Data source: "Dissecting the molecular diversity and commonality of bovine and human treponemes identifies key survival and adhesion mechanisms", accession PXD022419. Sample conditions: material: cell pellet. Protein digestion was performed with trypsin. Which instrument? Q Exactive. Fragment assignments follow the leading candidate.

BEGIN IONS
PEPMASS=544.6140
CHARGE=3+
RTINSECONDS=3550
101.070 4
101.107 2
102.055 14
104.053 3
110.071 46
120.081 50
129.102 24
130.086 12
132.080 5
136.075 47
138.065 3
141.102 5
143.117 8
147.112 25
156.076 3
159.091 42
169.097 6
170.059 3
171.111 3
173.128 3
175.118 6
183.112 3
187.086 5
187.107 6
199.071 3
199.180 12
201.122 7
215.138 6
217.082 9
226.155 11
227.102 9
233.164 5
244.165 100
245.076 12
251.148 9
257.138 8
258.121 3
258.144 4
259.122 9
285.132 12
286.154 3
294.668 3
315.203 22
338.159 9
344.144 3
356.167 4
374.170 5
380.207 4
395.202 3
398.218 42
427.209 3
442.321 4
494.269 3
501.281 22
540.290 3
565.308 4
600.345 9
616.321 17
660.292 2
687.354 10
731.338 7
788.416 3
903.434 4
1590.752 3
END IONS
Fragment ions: 147.11: y1 +K | 244.17: y2 +P | 315.20: y3 +A | 501.28: y4 +W | 251.15: y4(2+) | 600.35: y5 +V | 398.22: b3 +FLH | 616.32: b5 +FA | 687.35: b6 +A | 788.42: b7 +T | 903.43: b8 +D | 129.10: y1-H2O | 130.09: y1-NH3 | 226.16: y2-H2O | 380.21: b3-H2O | 233.16: a2 | 141.10: int. AP-CO | 169.10: int. AP | 199.07: int. TD-H2O | 217.08: int. TD | 245.08: int. DE | 257.14: int. HF-CO | 258.12: int. WA | 285.13: int. HF | 286.15: int. VW | 344.14: int. DEV | 427.21: int. HFAA | 101.11: imm(K) | 102.06: imm(E) | 110.07: imm(H) | 120.08: imm(F) | 159.09: imm(W)
Leading candidate: FLHFAATDEVWAPK 0.99
Modified residues: none
Molecular formula: C79H110N18O20
Share of listed intensity explained: 73%
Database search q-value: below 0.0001
Observed mass: 1630.820 Da
Residues the ladder does not order: F1-H3, F4-A5